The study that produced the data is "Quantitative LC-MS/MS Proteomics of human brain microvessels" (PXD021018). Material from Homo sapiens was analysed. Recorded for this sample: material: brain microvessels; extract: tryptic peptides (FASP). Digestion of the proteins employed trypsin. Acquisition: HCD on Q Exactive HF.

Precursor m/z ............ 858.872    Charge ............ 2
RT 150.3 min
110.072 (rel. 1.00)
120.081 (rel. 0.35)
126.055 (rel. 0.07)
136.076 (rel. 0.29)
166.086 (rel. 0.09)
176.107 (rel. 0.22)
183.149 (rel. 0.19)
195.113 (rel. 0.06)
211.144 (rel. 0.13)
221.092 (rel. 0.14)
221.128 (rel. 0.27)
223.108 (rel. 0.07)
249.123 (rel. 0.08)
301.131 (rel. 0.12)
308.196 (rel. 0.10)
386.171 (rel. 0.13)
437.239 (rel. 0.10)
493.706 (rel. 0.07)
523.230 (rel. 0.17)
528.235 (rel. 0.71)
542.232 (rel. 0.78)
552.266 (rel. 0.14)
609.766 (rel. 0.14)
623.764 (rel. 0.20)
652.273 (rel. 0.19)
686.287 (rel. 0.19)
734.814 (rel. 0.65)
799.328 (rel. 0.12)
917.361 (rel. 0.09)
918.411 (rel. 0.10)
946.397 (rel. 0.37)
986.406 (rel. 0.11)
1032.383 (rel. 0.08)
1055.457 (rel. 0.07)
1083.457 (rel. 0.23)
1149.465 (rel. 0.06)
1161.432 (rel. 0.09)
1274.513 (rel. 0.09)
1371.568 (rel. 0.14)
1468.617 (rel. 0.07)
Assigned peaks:
immonium H	110.072
y12++	734.814
immonium F	120.081
immonium Y	136.076
a2	221.128
y11++	686.287
int PL-CO	183.149
y4	523.230
int PPLED	552.266
y11	1371.568
int YG	221.092
int PL	211.144
y3	386.171
int HY	301.131
int PPL	308.196
int PPLE	437.239
y7	917.361
y10	1274.513
y1	166.086
y9	1161.432
b2	249.123
y8	1032.383
y12	1468.617
y2	223.108
int PP	195.113
Ranking:
* FTPPLEDSC[+57.0215]FHYGF (prob. 99%)
Modified residues: carbamidomethylation on C9
Calculated monoisotopic mass: 1715.7290 Da
Matched intensity: 58%
Backbone bonds with an ion: 10 of 13
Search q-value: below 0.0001
Observed mass: 1715.729 Da
Peptide ends: one end was not made by the enzyme
Stretches of unproven order: F1-T2, S8-F10